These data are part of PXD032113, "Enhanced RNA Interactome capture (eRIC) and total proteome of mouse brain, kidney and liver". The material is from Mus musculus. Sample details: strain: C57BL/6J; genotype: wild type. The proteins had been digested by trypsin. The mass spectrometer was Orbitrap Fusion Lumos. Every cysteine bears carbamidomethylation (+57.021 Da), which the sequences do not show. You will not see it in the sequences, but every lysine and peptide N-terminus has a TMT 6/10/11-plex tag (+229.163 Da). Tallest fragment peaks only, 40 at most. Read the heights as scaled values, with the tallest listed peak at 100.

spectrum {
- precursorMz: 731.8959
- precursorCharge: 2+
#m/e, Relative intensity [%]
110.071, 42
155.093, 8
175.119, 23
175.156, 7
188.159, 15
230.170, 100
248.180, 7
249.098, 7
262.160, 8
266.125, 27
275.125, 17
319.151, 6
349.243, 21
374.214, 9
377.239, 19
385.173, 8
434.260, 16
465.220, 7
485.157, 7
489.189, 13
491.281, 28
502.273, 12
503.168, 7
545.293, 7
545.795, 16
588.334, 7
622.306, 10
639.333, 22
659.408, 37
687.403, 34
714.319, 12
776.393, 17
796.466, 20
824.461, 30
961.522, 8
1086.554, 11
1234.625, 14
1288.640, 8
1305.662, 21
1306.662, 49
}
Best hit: FGGPVHHQAQR (prob. 99%)
Modifications: only the fixed ones
Chemical formula: C62[13C]4H100N21[15N]O16
Precursor error: -1.3 ppm
Matched intensity: 71%
Cleavages seen: 9 of 10
Protein match: ELAV-like protein 1 (Elavl1, P70372)
Protein positions: 207-217
Precursor neutral mass: 1461.777 Da
Order not fixed by the main ion series: A9-Q10
Ions assigned: [(175.119, "y1"), (374.214, "y3"), (502.273, "y4"), (639.333, "y5"), (776.393, "y6"), (1086.554, "y10"), (377.239, "b1"), (434.260, "b2"), (491.281, "b3"), (588.334, "b4"), (687.403, "b5"), (824.461, "b6"), (961.522, "b7"), (545.293, "b8^2"), (622.306, "y5-NH3"), (349.243, "a1"), (659.408, "a5"), (796.466, "a6"), (266.125, "internal HQ"), (275.125, "internal HH"), (465.220, "internal HQAQ"), (110.071, "imm H"), (230.170, "whole tag")]